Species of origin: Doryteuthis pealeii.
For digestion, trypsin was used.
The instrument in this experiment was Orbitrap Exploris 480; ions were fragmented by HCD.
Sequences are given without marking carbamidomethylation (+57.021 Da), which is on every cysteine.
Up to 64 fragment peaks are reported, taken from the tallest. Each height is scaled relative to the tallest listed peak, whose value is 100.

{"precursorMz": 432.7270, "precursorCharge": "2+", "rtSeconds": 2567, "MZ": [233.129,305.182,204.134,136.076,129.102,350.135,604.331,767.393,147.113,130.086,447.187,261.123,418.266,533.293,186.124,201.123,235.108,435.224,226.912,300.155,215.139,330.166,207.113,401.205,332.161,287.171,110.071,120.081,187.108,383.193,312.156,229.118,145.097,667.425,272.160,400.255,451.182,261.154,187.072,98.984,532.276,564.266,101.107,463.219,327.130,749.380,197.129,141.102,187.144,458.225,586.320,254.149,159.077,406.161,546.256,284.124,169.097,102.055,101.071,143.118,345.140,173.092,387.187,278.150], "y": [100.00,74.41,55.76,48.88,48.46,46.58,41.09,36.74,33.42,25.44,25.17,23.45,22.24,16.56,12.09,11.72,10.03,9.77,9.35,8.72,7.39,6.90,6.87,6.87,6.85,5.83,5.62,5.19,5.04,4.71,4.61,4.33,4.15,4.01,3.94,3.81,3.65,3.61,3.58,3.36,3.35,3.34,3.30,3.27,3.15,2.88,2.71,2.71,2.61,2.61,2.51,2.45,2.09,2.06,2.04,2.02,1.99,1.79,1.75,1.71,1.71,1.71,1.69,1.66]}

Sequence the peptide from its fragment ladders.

Precursor m/z 432.7270, charge 2+, neutral mass 863.439 Da.

For the y series, read from the C-terminus and start from water plus a proton (19.018):
y1 147.113: +128.095 = K
y2 204.134: +57.021 = G
y3 305.182: +101.048 = T
y4 418.266: +113.084 = L/I
y5 533.293: +115.027 = D
y6 604.331: +71.038 = A
y7 767.393: +163.062 = Y
Going from the last y ion to the whole peptide (MH+): 97.05 = P

b series from the N-terminal end, starting value H+ (1.007):
b2 261.123: +260.116 = a gap that could be L/I + M(+15.99), or P + Y
b3 332.161: +71.038 = A
b4 447.187: +115.026 = D

matched_peptide = PYADITGK; calculated_mass = 863.439 Da. Note that the steps do not separate L from I.

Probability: 99%
Interpreted peaks: {"Imm-K": 101.11, "y1-H2O": 129.10, "y1-NH3": 130.09, "Imm-Y": 136.08, "y1": 147.11, "int(TG)": 159.08, "y2-H2O": 186.12, "int(AD)": 187.07, "y2-NH3": 187.11, "int(IT-CO)": 187.14, "int(IT-H2O)": 197.13, "y4-NH3²⁺": 201.12, "y2": 204.13, "int(YA-CO)": 207.11, "int(IT)": 215.14, "int(DI)": 229.12, "a2": 233.13, "int(YA)": 235.11, "int(ITG-H2O)": 254.15, "b2": 261.12, "int(ITG)": 272.16, "y3-H2O": 287.17, "int(ADI)": 300.16, "y3": 305.18, "int(DIT-H2O)": 312.16, "int(DIT)": 330.17, "b3": 332.16, "int(YAD)": 350.14, "int(DITG)": 387.19, "y4-H2O": 400.26, "int(ADIT)": 401.21, "y4": 418.27, "b4": 447.19, "int(YADI)": 463.22, "y5": 533.29, "y6-H2O": 586.32, "y6": 604.33, "y7-H2O": 749.38, "y7": 767.39}